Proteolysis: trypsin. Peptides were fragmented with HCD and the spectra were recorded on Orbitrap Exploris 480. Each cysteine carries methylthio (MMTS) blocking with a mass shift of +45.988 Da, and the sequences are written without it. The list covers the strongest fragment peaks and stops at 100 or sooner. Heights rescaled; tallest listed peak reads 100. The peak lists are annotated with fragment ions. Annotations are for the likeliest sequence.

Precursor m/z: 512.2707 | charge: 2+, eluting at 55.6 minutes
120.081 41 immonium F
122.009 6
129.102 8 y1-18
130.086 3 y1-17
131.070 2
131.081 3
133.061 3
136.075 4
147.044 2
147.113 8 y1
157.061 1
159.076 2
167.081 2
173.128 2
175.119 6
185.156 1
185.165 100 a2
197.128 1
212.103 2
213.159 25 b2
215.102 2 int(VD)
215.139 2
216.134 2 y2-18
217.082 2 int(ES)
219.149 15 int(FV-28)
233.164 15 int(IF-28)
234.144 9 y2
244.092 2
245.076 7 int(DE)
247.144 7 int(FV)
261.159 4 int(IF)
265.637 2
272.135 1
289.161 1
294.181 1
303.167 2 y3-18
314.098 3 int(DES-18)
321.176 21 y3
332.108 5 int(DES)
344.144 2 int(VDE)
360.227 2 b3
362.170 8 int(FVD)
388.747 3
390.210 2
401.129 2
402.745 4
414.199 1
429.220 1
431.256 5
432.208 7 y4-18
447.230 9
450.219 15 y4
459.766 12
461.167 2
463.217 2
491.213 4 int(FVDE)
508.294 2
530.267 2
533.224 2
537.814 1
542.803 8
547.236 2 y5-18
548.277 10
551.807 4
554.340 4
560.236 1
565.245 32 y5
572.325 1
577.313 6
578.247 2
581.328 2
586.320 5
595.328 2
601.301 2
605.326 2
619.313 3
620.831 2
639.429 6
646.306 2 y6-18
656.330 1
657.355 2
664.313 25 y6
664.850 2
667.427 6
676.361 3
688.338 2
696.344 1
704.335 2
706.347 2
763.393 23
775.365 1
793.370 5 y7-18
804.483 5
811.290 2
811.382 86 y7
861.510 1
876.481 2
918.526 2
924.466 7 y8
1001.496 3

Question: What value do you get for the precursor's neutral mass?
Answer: Applying (m/z − 1.00728) × 2 yields 1022.527 Da.

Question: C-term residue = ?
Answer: Lysine, K.

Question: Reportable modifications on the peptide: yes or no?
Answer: Negative.

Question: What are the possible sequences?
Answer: VIFVDESSK 0.99
Another precursor seems to contribute: RVLGQLHGGPSSCSATGTNR, 4+, precursor 511.75. Ions: y1 175.119, y2 289.161, y3 390.210, y4 447.230, y5 548.277, b5 554.340, y6 619.313, b6 667.427, y7 706.347, b7 804.483, b9 918.526